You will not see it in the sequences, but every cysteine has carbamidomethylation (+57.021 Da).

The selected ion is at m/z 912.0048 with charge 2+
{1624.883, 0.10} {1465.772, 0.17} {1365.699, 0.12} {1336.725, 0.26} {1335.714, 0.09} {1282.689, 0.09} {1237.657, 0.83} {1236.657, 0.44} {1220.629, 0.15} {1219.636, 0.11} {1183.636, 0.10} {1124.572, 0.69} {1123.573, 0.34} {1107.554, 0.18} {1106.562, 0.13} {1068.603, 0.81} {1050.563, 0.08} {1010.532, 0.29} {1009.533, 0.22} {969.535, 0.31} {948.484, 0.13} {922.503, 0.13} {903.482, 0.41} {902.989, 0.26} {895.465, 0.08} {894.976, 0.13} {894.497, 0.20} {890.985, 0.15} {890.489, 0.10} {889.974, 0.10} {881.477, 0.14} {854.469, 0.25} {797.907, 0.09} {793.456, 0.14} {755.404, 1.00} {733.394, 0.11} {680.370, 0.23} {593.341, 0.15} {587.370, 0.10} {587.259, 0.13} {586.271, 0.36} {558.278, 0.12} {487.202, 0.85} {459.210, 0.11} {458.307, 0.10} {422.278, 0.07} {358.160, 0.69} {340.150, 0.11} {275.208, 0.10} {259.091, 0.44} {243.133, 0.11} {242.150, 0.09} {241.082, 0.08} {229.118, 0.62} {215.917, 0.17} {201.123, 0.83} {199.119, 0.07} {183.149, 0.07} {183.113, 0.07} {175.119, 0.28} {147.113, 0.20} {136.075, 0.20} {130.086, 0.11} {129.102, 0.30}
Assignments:
175.119: y1
458.307: y4
969.535: y9
1068.603: y10
1183.636: y11
1282.689: y12
1624.883: y16
199.119: b1
755.404: b7
854.469: b8
1236.657: b12
1365.699: b13
1219.636: b12-NH3
903.482: p-NH3(2+)
242.150: GAI internal
1220.629: b12-NH3 M+1
Plausible peptides:
* [Acetyl]-RTGAIVDVPVGEELLGR, moderate, 80%
* none of these, very weak, 20%

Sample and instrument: Species sampled: Mus musculus. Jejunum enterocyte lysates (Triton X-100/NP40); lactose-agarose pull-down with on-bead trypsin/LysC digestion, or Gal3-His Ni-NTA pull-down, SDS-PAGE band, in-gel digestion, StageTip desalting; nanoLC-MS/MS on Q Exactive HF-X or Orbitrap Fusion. Peptides were generated by digestion with trypsin. Fragmentation mode: HCD.